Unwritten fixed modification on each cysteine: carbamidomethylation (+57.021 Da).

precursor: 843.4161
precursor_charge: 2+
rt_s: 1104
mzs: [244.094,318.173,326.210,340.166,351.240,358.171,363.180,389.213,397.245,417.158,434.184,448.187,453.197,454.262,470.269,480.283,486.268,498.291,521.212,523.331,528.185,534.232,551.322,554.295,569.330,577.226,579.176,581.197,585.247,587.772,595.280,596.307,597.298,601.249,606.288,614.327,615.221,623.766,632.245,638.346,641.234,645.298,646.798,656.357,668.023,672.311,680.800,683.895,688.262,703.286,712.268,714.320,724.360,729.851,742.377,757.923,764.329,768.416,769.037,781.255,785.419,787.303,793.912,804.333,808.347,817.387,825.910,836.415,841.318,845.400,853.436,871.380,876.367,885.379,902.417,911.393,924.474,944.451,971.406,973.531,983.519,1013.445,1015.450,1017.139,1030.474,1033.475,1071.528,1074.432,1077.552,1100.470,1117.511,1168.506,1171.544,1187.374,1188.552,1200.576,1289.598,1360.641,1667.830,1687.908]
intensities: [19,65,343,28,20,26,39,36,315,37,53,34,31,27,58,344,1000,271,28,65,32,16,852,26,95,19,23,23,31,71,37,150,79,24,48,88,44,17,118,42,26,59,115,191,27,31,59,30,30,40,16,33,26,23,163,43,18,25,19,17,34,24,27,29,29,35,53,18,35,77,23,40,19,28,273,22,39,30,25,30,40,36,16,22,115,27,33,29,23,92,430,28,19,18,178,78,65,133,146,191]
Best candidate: [Formyl]-ALLATASQCQQPAGNK
ID confidence: 0.90
Molecular formula: C69H116N22O25S; Calculated mass: 1684.8203 Da; Error: -1.6 ppm; Cleavages seen: 12 of 15; Species: Mus musculus; Precursor neutral mass: 1684.818 Da; Residues the ladder does not order: G14-K16
Identified fragments: y3+ 318.173, y4+ 389.213, y5+ 486.268, y6+ 614.327, y7+ 742.377, y8+ 902.417, y9+ 1030.474, y10+ 1117.511, y11+ 1188.552, y12+ 1289.598, y12++ 645.298, y13+ 1360.641, y15++ 793.912, b3+ 326.210, b4+ 397.245, b5+ 498.291, b6+ 569.330, b7+ 656.357, b9+ 944.451, b11+ 1200.576, y6-NH3+ 597.298, y8-NH3+ 885.379, y9-NH3+ 1013.445, y10-NH3+ 1100.470, y13-NH3++ 672.311, b5-H2O+ 480.283, b6-H2O+ 551.322, b7-H2O+ 638.346, internal QCQ 417.158

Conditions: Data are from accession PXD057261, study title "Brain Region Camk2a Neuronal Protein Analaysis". This sample is of Mus musculus origin. Experimental condition: extract: BONCAT-labelled protein enrichment (DBCO beads). Digestion was done with trypsin. Instrument used: timsTOF Pro.